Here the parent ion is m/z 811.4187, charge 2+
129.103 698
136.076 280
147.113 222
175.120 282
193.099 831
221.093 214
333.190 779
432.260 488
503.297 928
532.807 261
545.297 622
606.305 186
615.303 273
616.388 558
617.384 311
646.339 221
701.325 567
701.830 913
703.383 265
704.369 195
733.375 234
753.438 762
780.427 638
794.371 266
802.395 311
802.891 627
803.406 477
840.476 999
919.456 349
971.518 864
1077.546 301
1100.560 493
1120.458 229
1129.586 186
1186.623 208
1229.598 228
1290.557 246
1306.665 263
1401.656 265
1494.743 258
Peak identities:
| m/z | ion |
|---|---|
| 129.103 | y1-H2O+ |
| 136.076 | Imm-Y |
| 147.113 | y1+ |
| 545.297 | y5+ |
| 646.339 | y6+ |
| 703.383 | b7+ |
| 733.375 | y7+ |
| 802.891 | p-NH3++ |
| 919.456 | y8+ |
| 1077.546 | b10+ |
| 1129.586 | y10+ |
| 1186.623 | y11+ |
Possible sequences:
- KGYSGPIWSTPETAK (confidence 99%)
Modified residues: none
Monoisotopic mass: 1620.8148 Da
Error: +5.0 ppm
Matched intensity: 24%
Protein: Ribonuclease TTHA0252 (DEACI_2522, A0A8S0WGF7)
Order not fixed by the main ion series: K1-S4, P6-I7, P11-A14
Probable second peptide in the scan: GYGDEEMSHLAVASR, 2+, precursor 811.37. Ions: y1+ 175.120, b2+ 221.093, y3+ 333.190, y4+ 432.260, y5+ 503.297, y7+ 753.438, y8+ 840.476, y9+ 971.518, y10+ 1100.560, y11+ 1229.598, y13+ 1401.656

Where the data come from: This one is from Acididesulfobacillus acetoxydans. Sample conditions: strain: DSM 29876; material: cells; medium: anoxic basal medium with glycerol and yeast extract; time: mid-exponential phase; treatment: nitrate as electron acceptor (20 mM nitrate). The protein sample was treated with trypsin for digestion. Run on Orbitrap Exploris 480, fragmented with HCD.